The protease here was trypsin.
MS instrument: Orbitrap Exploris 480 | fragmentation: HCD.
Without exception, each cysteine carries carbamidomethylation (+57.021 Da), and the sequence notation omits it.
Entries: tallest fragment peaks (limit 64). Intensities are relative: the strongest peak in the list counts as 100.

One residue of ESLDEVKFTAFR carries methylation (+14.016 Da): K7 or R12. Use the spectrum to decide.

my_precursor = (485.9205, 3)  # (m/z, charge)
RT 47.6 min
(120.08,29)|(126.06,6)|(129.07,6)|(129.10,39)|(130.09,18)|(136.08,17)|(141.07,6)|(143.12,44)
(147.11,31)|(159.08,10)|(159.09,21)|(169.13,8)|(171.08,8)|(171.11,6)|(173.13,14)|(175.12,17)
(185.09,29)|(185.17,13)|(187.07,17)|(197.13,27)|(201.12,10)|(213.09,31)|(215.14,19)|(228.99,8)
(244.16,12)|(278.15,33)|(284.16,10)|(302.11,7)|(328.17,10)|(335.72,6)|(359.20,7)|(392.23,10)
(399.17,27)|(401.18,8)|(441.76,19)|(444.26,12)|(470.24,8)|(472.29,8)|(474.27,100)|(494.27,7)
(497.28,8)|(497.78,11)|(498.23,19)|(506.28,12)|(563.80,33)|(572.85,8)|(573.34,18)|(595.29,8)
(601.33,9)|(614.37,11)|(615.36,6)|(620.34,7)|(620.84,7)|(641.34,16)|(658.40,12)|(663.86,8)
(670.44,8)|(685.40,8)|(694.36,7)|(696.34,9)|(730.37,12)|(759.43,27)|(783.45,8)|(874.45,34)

The location is K7: ESLDEVK[+14.0157]FTAFR. y1 at 175.12, y4 at 494.27 and y5 at 641.34: consistent with K7, not with R12.

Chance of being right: 0.90
What each peak is: 175.12 y1 +R | 494.27 y4 +TAF | 641.34 y5 +F | 783.45 y6 +K[+14.0157] | 392.23 y6^2 | 441.76 y7^2 +V | 506.28 y8^2 +E | 563.80 y9^2 +D | 620.34 y10^2 +L | 663.86 y11^2 +S | 497.28 y8-H2O^2 | 120.08 imm F | 620.84 y10^2 iso1